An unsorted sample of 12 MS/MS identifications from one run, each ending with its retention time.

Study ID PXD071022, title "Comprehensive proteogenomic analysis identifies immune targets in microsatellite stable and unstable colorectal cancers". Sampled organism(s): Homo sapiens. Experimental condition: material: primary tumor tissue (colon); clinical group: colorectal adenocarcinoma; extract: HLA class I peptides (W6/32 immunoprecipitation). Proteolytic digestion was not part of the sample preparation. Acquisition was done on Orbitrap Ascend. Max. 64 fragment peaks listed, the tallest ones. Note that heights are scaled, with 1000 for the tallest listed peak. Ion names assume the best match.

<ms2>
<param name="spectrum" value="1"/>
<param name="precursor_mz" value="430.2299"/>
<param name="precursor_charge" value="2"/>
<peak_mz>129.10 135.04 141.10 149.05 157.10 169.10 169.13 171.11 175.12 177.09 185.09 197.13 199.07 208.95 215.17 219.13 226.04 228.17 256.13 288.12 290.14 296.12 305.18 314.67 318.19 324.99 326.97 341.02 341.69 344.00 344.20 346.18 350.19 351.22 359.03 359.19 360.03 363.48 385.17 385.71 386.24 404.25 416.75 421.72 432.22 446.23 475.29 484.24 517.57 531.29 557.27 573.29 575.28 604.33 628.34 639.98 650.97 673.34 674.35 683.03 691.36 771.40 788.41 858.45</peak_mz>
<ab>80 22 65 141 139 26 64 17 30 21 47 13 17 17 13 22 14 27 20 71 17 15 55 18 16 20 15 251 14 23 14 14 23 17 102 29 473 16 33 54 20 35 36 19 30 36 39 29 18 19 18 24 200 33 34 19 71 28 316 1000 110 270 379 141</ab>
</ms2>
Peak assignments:
y2	177.09
y3	305.18
y4	404.25
y5	475.29
y6	604.33
y7	691.36
y7^2	346.18
y8	788.41
b2	169.10
b3	256.13
b4	385.17
b8^2	385.71
y4-H2O	386.24
y7-H2O	673.34
a2	141.10
precursor-NH3^2	421.72
int. SEA	288.12
int. PSEAV	484.24
Candidate: APSEAVKSA [near certain, 99%]
Eluted at 14.8 min

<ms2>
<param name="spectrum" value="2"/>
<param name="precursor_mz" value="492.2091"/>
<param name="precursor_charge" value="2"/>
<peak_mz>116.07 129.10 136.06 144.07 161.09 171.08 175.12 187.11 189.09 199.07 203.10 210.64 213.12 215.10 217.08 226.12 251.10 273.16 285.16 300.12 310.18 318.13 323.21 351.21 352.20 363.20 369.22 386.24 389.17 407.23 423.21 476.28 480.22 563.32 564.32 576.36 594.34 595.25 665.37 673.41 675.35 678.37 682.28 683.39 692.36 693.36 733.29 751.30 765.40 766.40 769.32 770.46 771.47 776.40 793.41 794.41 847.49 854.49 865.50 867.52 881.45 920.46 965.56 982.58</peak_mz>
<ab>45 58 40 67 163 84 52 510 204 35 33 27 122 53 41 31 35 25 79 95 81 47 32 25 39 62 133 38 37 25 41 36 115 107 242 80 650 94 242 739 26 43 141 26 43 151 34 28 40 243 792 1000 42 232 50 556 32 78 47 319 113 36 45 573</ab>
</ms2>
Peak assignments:
y1	175.12
y4	480.22
y5	595.25
y6	682.28
y7	769.32
b2	215.10
b4	389.17
y7-H2O	751.30
a2	187.11
Candidate: DVSSDSSMR [near certain, 99%]
Probably mixed in: KPRPPPPPP [z=2] - y1 116.07, y2 213.12, y3 310.18, y4 407.23, b5 576.36, b6 673.41, y8 854.49, b8 867.52
Eluted at 18.6 min

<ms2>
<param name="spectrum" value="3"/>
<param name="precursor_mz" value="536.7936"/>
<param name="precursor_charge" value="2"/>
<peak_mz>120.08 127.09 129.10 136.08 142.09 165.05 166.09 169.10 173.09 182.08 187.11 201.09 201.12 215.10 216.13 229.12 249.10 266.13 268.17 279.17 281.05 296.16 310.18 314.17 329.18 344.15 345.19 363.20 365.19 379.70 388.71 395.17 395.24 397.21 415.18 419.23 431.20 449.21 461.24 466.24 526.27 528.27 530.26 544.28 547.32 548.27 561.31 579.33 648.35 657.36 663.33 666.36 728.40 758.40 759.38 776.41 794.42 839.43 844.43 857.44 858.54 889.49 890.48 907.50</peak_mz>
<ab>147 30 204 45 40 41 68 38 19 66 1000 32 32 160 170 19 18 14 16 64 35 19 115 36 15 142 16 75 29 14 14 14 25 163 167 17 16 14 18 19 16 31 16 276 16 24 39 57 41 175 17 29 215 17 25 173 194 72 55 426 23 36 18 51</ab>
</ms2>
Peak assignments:
y1	166.09
y2	279.17
b2	266.13
b3	365.19
b4	466.24
b5	579.33
b6	666.36
b7	794.42
b8	907.50
b2-NH3	249.10
b4-NH3	449.21
b5-H2O	561.31
b6-H2O	648.35
b7-H2O	776.41
b7-H2O^2	388.71
b8-H2O	889.49
b8-NH3	890.48
immonium F	120.08
Candidate: QHVTISQLF [near certain, 99%]
Probably mixed in: DVEAIFSKY [z=2] - y1 182.08, b2 215.10, y2 310.18, b3 344.15, y3 397.21, b4 415.18, b5 528.27, y4 544.28, y5 657.36, y6 728.40, y7 857.44
Eluted at 90.5 min

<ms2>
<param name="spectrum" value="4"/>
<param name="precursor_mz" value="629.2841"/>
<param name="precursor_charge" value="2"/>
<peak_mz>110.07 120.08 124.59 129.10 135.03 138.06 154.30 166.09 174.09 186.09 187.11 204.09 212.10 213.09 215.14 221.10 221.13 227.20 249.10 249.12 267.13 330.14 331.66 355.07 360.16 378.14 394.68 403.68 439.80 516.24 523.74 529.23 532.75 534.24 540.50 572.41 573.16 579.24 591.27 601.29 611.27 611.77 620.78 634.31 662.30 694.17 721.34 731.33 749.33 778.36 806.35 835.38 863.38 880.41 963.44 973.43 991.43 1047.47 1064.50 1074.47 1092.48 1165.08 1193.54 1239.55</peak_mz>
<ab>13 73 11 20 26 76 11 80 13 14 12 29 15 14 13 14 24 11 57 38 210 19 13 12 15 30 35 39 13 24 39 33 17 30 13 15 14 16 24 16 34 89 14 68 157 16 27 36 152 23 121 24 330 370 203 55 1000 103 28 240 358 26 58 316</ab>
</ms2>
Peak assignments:
y1	166.09
y2	267.13
b2	249.10
b3	378.14
b4	534.24
b5	591.27
b6	662.30
b6^2	331.66
b7	749.33
b8	806.35
b8^2	403.68
b9	863.38
b10	991.43
b11	1092.48
y2-H2O	249.12
y6-NH3	579.24
b4-H2O	516.24
b7-H2O	731.33
b8-H2O^2	394.68
b10-H2O	973.43
b11-H2O	1074.47
a2	221.10
a6	634.31
a7	721.34
a8	778.36
a9	835.38
a10	963.44
precursor-NH3^2	620.78
int. GQ	186.09
int. SGGQ	330.14
immonium H	110.07
immonium F	120.08
Candidate: [Gln->pyro-Glu]-QHERGASGGQTF [near certain, 99%]
Eluted at 28.7 min

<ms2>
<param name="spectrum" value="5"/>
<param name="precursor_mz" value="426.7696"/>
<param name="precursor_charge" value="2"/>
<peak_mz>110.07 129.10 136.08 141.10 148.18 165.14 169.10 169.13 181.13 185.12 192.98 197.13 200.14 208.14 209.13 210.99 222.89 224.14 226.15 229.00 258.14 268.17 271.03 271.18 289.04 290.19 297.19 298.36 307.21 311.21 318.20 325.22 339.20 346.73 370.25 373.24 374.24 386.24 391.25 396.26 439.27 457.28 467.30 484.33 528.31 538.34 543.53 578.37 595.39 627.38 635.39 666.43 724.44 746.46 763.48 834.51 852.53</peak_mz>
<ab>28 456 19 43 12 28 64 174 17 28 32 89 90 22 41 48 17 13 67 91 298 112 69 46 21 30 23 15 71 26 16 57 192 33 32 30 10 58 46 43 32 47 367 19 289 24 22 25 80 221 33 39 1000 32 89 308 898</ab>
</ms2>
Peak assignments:
y3	258.14
y4	386.24
y5	457.28
y6	528.31
y7	627.38
y8	724.44
b2	226.15
b3	325.22
b4	396.26
b5	467.30
b6	595.39
b7^2	346.73
b8	763.48
b2-H2O	208.14
b2-NH3	209.13
b3-H2O	307.21
b6-NH3	578.37
b8-NH3	746.46
b8-H2O^2	373.24
precursor	852.53
int. PA-CO	141.10
int. PA	169.10
int. PV-CO	169.13
int. PV	197.13
int. AK	200.14
int. PVA	268.17
int. AAK	271.18
int. AKP	297.19
int. PVAA	339.20
int. VAAK	370.25
Candidate: KPVAAKPAA [near certain, 99%]
Eluted at 10.6 min

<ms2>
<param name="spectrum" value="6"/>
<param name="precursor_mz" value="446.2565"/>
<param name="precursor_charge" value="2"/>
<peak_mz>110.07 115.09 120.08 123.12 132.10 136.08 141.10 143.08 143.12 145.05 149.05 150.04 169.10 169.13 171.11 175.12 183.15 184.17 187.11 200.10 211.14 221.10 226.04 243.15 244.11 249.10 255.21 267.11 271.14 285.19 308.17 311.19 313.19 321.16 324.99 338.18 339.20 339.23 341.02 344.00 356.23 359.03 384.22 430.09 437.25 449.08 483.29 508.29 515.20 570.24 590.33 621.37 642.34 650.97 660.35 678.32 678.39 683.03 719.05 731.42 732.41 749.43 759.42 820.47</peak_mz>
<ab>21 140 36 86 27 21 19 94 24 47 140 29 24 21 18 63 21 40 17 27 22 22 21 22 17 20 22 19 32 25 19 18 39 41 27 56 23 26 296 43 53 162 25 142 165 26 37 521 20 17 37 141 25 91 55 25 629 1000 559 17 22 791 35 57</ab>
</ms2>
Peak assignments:
y1	175.12
y2	338.18
y3	437.25
y4	508.29
y5	621.37
y5^2	311.19
y6	678.39
y7	749.43
y8	820.47
b2	143.08
b4	271.14
b5	384.22
y2-NH3	321.16
a2	115.09
a4	243.15
a5	356.23
int. GL-CO	143.12
int. GL	171.11
int. AAG	200.10
int. AAGL	313.19
immonium Y	136.08
Candidate: AAAGLAVYR [near certain, 99%]
Eluted at 44.7 min

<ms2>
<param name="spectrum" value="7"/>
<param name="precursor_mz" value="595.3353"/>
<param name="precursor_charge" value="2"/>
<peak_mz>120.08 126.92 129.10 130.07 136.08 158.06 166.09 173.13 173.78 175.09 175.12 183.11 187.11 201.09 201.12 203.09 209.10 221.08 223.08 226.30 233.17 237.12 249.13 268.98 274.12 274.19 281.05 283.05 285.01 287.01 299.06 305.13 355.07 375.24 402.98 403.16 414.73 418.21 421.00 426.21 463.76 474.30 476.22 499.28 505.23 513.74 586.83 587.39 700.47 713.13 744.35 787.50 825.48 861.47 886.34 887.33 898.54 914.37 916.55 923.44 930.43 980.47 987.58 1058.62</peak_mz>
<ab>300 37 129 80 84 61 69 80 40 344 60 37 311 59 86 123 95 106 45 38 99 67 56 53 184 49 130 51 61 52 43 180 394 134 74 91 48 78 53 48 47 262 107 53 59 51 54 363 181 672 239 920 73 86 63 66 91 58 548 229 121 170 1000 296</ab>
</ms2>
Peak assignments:
y1	175.12
y2	274.19
y3	375.24
y4	474.30
y5	587.39
y6	700.47
y7	787.50
y8	916.55
y9	987.58
y10	1058.62
b2	203.09
b3	274.12
b4	403.16
y8-H2O	898.54
a2	175.09
precursor-NH3^2	586.83
int. SL-CO	173.13
int. SL-H2O	183.11
int. AE	201.09
int. SL	201.12
Candidate: MAAESLLVTVR [near certain, 99%]
Eluted at 81.5 min

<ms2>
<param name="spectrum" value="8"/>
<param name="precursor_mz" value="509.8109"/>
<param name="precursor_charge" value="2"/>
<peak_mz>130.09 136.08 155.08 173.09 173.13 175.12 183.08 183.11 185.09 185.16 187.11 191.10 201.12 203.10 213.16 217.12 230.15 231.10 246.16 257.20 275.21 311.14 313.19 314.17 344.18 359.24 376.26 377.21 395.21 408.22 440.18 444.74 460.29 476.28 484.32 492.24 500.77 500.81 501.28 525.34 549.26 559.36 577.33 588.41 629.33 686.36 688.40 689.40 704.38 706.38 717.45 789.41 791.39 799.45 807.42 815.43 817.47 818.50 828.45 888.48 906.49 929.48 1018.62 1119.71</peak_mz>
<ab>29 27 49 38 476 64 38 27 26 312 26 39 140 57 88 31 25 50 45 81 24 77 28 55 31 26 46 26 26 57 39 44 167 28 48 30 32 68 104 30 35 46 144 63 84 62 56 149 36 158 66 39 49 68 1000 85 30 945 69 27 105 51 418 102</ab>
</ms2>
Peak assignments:
y2	275.21
y3	376.26
y5	588.41
y6	717.45
y7	818.50
b2	201.12
y1-NH3	130.09
y2-H2O	257.20
b2-H2O	183.11
a2	173.13
precursor-H2O^2	500.81
int. TEL	344.18
Candidate: TVTELVTKK [near certain, 99%]
Probably mixed in: IVTETVTTR [z=2] - y1 175.12, b2 213.16, y3 377.21, y4 476.28, y5 577.33, y7 807.42, y8 906.49
Eluted at 31.9 min

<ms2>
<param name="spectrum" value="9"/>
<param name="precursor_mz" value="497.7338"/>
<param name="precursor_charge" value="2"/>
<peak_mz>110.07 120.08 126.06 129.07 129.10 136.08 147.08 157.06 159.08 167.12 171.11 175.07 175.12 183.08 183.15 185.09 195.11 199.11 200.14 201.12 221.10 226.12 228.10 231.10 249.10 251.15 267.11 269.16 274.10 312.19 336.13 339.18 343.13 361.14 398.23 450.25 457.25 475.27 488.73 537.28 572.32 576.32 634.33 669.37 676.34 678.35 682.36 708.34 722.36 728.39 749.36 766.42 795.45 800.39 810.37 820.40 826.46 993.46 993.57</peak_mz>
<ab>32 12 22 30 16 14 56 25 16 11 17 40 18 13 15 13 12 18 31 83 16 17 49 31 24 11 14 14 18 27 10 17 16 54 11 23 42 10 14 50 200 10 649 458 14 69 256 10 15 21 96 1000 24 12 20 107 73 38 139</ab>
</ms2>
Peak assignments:
y1	175.12
y4	450.25
y5	537.28
y6	634.33
y7	749.36
y8	820.40
b2	175.07
b4	361.14
b2-H2O	157.06
b3-H2O	228.10
b4-H2O	343.13
a2	147.08
precursor-H2O^2	488.73
int. SAD	274.10
immonium F	120.08
Candidate: SSADPSGAFR [near certain, 99%]
Eluted at 33.9 min

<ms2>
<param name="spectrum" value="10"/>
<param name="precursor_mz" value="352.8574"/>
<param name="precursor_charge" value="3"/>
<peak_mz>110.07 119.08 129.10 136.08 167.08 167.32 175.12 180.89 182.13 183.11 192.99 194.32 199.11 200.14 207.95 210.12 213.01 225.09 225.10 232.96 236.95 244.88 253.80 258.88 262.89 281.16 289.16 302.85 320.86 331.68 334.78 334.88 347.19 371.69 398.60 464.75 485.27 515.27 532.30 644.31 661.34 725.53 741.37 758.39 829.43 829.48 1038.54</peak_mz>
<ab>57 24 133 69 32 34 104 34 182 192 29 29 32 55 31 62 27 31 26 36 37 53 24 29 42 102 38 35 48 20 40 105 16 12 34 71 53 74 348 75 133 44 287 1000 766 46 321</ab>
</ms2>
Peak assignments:
y1	175.12
y2	289.16
y4	532.30
y5	661.34
y6	758.39
y7	829.43
y8^2	464.75
y4-NH3	515.27
y5-NH3	644.31
y6-NH3	741.37
b2-H2O	210.12
b3-H2O	281.16
a2	200.14
Candidate: QVAPESRNR [near certain, 99%]
Eluted at 10.0 min

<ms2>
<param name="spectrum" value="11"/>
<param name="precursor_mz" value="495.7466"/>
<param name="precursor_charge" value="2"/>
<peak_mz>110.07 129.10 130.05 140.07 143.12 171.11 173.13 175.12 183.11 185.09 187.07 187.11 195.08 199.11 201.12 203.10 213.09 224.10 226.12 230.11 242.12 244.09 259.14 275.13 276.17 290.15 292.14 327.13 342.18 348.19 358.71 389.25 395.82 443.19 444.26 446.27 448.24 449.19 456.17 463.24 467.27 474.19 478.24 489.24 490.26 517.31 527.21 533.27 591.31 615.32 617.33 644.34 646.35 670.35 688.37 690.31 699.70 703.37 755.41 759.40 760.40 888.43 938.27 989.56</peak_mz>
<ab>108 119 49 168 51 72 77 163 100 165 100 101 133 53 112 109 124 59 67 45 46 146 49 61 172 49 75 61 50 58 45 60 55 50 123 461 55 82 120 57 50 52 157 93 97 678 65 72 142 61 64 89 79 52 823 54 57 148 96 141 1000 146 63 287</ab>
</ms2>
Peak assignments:
y1	175.12
y2	276.17
y3	389.25
y4	446.27
y5	517.31
y6	646.35
y7	703.37
y8	760.40
b5	474.19
y2-NH3	259.14
b2-H2O	213.09
b4-H2O	327.13
b5-H2O	456.17
b6-H2O	527.21
a2	203.10
int. GGE	244.09
Candidate: ETGGEAGITR [near certain, 99%]
Eluted at 19.8 min

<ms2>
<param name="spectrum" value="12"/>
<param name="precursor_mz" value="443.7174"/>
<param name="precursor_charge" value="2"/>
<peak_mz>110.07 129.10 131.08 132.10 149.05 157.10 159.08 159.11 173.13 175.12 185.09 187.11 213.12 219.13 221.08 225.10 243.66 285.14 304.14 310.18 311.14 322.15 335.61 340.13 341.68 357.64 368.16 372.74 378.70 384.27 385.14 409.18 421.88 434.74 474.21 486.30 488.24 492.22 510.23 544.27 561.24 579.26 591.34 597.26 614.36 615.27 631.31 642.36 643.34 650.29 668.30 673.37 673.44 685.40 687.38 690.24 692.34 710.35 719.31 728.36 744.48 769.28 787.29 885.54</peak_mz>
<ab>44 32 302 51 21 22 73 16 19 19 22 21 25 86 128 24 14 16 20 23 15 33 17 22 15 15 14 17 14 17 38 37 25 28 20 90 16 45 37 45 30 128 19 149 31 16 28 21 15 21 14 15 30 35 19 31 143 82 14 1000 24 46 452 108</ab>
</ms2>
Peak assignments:
y1	132.10
y2	219.13
y5	544.27
y6	631.31
y7	728.36
b2	159.08
b7	668.30
y7-H2O	710.35
b7-H2O	650.29
a2	131.08
int. PS-CO	157.10
int. PS	185.09
int. SH	225.10
int. PSH-H2O	304.14
int. PSH	322.15
int. PSHS	409.18
int. PSHST	510.23
int. PSHSTS	597.26
immonium H	110.07
Candidate: SAPSHSTSL [near certain, 99%]
Eluted at 21.2 min